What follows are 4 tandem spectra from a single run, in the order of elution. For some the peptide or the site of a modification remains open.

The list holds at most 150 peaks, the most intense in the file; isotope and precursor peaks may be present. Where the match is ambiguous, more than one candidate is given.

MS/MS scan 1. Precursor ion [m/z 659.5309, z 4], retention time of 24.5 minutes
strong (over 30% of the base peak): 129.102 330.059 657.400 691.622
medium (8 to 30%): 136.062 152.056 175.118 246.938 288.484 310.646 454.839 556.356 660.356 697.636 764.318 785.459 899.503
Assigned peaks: 657.400 is y6, 785.459 is y8, 556.356 is y5, 899.503 is y9, 175.118 is y1
Peptide candidates:
* TKFAS(+79.97)DDEHDEHDENGATGPVKR - 30%
* T(+79.97)KFASDDEHDEHDENGATGPVKR - 25%
* anything else - 45%
The peaks do not settle the modification site.
Neutral mass: 2634.094 Da

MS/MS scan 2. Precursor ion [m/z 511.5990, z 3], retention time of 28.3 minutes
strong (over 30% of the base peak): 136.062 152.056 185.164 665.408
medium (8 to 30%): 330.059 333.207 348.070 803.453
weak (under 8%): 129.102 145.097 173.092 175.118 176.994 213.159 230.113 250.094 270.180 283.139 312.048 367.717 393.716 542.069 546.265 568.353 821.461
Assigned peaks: 665.408 is y6, 185.164 is a2, 333.207 is y6²⁺, 213.159 is b2, 367.717 is y7-H3PO4²⁺, 821.461 is y8-H3PO4, 568.353 is y5, 175.118 is y1, 546.265 is y10²⁺, 270.180 is b3, 230.113 is int. GAT
Peptide candidates:
* LVGATATSS(+79.97)PPPKAR - 95%
Formula: C63H110N19O23P
Matched intensity: 30%
Species: Homo sapiens
Neutral mass: 1531.775 Da

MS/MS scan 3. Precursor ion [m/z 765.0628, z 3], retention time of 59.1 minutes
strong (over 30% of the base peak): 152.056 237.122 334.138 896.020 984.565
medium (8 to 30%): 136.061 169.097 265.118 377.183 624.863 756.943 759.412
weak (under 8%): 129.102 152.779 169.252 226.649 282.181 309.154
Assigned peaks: 984.565 is y9, 237.122 is a2, 896.020 is y17²⁺, 334.138 is b3-H3PO4, 759.412 is y7, 265.118 is b2, 169.097 is int. AP, 282.181 is int. PAI
Peptide candidates:
* TYS(+79.97)APAINAIQVPKPFSGPVR - 85%
* anything else - 15%
Formula: C102H162N27O31P
Matched intensity: 72%
Species: Homo sapiens
Neutral mass: 2292.167 Da

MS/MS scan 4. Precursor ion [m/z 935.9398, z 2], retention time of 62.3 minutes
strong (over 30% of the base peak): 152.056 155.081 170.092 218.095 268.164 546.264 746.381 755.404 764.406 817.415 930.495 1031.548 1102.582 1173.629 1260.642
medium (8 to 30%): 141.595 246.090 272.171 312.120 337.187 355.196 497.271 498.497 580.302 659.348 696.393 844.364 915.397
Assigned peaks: 1260.642 is y14-H3PO4, 746.381 is y8-H3PO4, 1102.582 is y12-H3PO4, 764.406 is y17-H3PO4²⁺, 1031.548 is y11-H3PO4, 817.415 is y9-H3PO4, 155.081 is int. PG, 268.164 is int. PGL, 1173.629 is y13-H3PO4, 218.095 is a2, 546.264 is y6-H3PO4, 930.495 is y10-H3PO4, 355.196 is int. PGLS, 844.364 is y8, 497.271 is int. PGLSAA, 915.397 is y9, 246.090 is b2, 659.348 is y7-H3PO4
Peptide candidates:
* NMPGLSAATLASLGGTS(+79.97)SR - 40%
* NMPGLSAATLASLGGTSS(+79.97)R - 40%
* NMPGLSAATLASLGGT(+79.97)SSR - 20%
The peaks do not settle the modification site.
Species: Homo sapiens
Neutral mass: 1869.865 Da

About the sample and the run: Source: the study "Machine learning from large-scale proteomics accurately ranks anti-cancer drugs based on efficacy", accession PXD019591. The sample comes from Homo sapiens. Experimental condition: material: cancer cell line. For digestion, trypsin was used. Measurements were performed with Q Exactive Plus as the instrument.